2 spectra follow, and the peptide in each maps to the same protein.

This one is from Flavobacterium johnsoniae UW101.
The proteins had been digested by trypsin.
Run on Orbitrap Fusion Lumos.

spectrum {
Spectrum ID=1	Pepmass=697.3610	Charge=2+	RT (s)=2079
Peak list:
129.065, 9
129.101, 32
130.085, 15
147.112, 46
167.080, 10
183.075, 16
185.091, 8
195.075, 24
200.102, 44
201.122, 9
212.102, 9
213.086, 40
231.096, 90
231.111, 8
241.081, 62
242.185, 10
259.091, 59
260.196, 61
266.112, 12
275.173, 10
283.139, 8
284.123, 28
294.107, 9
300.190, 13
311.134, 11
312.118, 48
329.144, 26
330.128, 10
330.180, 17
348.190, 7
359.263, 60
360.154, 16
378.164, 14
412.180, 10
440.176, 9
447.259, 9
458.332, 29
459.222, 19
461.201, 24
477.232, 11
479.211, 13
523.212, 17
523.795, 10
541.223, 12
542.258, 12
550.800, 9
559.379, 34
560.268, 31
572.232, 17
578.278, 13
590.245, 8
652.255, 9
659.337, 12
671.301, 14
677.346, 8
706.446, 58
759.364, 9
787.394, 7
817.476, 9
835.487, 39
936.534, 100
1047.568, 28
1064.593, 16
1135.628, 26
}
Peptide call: EEAQTEFTVVLK
Posterior probability: 0.99
Explained peaks: y1 +K = 147.112; y2 +L = 260.196; y3 +V = 359.263; y4 +V = 458.332; y5 +T = 559.379; y6 +F = 706.446; y7 +E = 835.487; y8 +T = 936.534; y9 +Q = 1064.593; y10 +A = 1135.628; b2 +EE = 259.091; b3 +A = 330.128; y1-H2O = 129.101; y1-NH3 = 130.085; y2-H2O = 242.185; y7-H2O = 817.476; y9-NH3 = 1047.568; y9-H2O(2+) = 523.795; b2-H2O = 241.081; b3-H2O = 312.118; b4-H2O = 440.176; b5-H2O = 541.223; a2 = 231.096; internal AQ = 200.102; internal TV = 201.122; internal TVV = 300.190; internal EAQ-H2O = 311.134; internal EAQ = 329.144; internal FTV-H2O = 330.180; internal FTV = 348.190; internal TEF-H2O = 360.154; internal TEF = 378.164; internal FTVV = 447.259; internal EFTV = 477.232; internal TEFT = 479.211

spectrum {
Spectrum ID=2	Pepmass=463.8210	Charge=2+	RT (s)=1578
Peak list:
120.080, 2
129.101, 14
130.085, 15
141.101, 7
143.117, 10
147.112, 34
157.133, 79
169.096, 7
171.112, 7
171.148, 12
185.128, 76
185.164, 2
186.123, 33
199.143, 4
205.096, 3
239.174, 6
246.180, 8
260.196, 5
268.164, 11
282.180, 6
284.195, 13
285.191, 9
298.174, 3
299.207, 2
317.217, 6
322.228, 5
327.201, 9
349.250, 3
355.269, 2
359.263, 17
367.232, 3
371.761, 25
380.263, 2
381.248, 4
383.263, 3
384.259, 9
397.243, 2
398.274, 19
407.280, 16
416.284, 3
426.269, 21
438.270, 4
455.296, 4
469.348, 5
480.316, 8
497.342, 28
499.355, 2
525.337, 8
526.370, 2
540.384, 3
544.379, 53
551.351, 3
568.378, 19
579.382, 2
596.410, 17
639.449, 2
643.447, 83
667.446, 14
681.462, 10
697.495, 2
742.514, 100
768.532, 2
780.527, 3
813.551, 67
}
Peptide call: LAVVK[Carbamidomethyl]LVK
Posterior probability: 0.90
Explained peaks: y1 +K = 147.112; y2 +V = 246.180; y3 +L = 359.263; y4 +K[Carbamidomethyl] = 544.379; y5 +V = 643.447; y5(2+) = 322.228; y6 +V = 742.514; y6(2+) = 371.761; y7 +A = 813.551; y7(2+) = 407.280; b2 +LA = 185.128; b3 +V = 284.195; b4 +V = 383.263; b5 +K[Carbamidomethyl] = 568.378; b6 +L = 681.462; b7 +V = 780.527; y1-H2O = 129.101; y1-NH3 = 130.085; y4-H2O = 526.370; b5-NH3 = 551.351; a2 = 157.133; a4 = 355.269; a5 = 540.384; internal AV-CO = 143.117; internal AV = 171.112; internal VV-CO = 171.148; internal VV = 199.143; internal VK[Carbamidomethyl] = 285.191; internal K[Carbamidomethyl]L = 299.207; internal VVK[Carbamidomethyl] = 384.259; internal VK[Carbamidomethyl]L = 398.274; internal AVVK[Carbamidomethyl] = 455.296; internal VVK[Carbamidomethyl]L = 497.342

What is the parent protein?
Large ribosomal subunit protein bL12 (rplL, A5FIJ2).

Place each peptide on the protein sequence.
EEAQTEFTVVLK (51-62), LAVVKLVK (69-76).

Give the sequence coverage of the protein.
Together they cover 20 out of 123 residues (16%).